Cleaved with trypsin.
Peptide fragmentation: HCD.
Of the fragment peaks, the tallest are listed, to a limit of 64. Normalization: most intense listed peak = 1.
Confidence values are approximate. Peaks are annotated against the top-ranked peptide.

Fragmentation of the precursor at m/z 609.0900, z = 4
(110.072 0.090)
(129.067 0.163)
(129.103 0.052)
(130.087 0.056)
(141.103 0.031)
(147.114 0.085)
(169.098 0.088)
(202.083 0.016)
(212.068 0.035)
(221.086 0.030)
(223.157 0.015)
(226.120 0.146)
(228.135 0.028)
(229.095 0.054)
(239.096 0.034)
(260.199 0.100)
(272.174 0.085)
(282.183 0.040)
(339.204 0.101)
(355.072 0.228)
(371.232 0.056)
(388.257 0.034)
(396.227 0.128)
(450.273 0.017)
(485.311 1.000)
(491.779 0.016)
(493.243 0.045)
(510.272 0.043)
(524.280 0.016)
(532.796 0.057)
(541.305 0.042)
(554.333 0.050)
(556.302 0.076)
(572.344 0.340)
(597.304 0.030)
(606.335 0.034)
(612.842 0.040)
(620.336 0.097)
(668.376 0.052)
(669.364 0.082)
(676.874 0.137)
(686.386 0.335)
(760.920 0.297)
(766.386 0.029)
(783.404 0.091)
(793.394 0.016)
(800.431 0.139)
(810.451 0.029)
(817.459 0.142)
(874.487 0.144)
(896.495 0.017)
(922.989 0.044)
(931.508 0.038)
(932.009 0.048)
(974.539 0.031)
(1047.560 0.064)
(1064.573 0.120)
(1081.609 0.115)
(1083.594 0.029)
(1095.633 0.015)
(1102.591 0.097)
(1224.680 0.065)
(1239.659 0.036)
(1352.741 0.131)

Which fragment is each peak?
147.114 y1 +K, 260.199 y2 +L, 388.257 y3 +Q, 485.311 y4 +P, 572.344 y5 +S, 686.386 y6 +N, 800.431 y7 +N, 1081.609 y10 +PAL, 541.305 y10 2+, 129.067 b2 +GA, 1102.591 b10, 1239.659 b11 +H, 620.336 b11 2+, 1352.741 b12 +I, 676.874 b12 2+, 760.920 b14 2+ +PA, 817.459 b15 2+ +L, 874.487 b16 2+ +N, 931.508 b17 2+ +N, 129.103 y1-H2O, 130.087 y1-NH3, 371.232 y3-NH3, 554.333 y5-H2O, 668.376 y6-H2O, 669.364 y6-NH3, 783.404 y7-NH3, 896.495 y8-NH3, 1064.573 y10-NH3, 532.796 y10-NH3 2+, 922.989 b17-NH3 2+, 141.103 int(PA-CO), 169.098 int(PA), 202.083 int(NS), 226.120 int(PQ), 228.135 int(LN), 229.095 int(NN), 282.183 int(IPA), 339.204 int(PQL), 396.227 int(PALN), 510.272 int(PALNN), 597.304 int(PALNNS), 110.072 immonium H, 932.009 b17 2+ isotope

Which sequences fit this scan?
GAEDLLRFTVHIPALNNSPQLK (prob. 99%)